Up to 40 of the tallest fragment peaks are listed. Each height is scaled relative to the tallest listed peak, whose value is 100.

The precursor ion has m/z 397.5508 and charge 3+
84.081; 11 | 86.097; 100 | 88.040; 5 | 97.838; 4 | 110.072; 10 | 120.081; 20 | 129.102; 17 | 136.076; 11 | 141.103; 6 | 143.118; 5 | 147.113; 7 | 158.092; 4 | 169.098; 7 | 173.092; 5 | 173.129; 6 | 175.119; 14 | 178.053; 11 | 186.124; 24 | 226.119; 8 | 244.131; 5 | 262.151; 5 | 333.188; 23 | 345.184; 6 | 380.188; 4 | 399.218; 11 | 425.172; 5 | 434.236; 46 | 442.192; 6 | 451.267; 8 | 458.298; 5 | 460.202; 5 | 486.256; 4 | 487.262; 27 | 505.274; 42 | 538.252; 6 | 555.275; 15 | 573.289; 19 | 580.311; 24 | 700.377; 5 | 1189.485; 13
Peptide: DKEISIATASR
How sure: 0.98
Modifications: none
Theoretical neutral mass: 1189.6303 Da
Precursor mass error: +0.3 ppm
Explained intensity: 59%
Protein match: Flotillin (SAMN05444388_10855, A0A1M5R9L7)
Residues: 242-252
Precursor neutral mass: 1189.631 Da
Residues whose order the peaks leave open: D1-K2, E3-I4
Fragment ions:
84.081 → Imm-K-NH3
86.097 → Imm-L/I
88.040 → a1
158.092 → y1-NH3
173.092 → internal-AT
175.119 → y1
226.119 → b2-H2O
244.131 → b2
262.151 → y2
333.188 → y3
434.236 → y4
486.256 → b4
487.262 → y5-H2O
505.274 → y5
555.275 → b5-H2O
573.289 → b5

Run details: Taxon: Flavobacterium johnsoniae. The peptides result from digestion with trypsin. Spectrometer: Q Exactive Plus. The software merged each recognised isotope cluster into one peak at charge 1.